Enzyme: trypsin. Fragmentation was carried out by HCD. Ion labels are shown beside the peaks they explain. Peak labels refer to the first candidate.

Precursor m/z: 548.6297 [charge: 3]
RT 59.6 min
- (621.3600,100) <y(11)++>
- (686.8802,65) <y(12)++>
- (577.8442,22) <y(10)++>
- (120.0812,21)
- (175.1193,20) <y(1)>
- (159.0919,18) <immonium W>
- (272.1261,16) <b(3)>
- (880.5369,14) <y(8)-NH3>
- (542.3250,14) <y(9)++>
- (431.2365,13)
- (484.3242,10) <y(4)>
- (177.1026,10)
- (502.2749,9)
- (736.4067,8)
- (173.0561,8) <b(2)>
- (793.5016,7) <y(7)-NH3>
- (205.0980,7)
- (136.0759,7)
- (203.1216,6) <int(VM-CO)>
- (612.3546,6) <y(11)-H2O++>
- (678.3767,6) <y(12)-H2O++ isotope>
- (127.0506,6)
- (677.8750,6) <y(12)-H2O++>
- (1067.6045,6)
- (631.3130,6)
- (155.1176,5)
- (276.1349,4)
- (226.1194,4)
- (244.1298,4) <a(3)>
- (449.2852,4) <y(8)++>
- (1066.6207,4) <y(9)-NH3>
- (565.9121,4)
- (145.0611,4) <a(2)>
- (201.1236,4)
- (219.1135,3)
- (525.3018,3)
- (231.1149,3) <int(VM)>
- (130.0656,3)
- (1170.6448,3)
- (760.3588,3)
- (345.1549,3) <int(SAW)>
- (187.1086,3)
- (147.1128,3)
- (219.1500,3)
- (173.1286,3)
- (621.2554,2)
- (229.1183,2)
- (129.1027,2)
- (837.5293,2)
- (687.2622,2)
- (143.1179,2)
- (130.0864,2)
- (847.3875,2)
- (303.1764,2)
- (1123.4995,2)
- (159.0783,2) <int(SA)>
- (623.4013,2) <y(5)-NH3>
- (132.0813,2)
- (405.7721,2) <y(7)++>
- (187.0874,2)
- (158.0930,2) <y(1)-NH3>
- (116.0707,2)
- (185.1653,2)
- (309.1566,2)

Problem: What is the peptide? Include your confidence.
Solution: GDVMSAWSGLRPLVR, 99%
Apparently also in the isolation window: GFAFVEFSEEAGAQR [z=3] - 205.0980 (b(2)) | 276.1349 (b(3)) | 303.1764 (y(2)) | 431.2365 (y(4)) | 502.2749 (y(5)) | 631.3130 (y(6)) | 760.3588 (y(7)) | 847.3875 (y(8)) | 1123.4995 (y(10))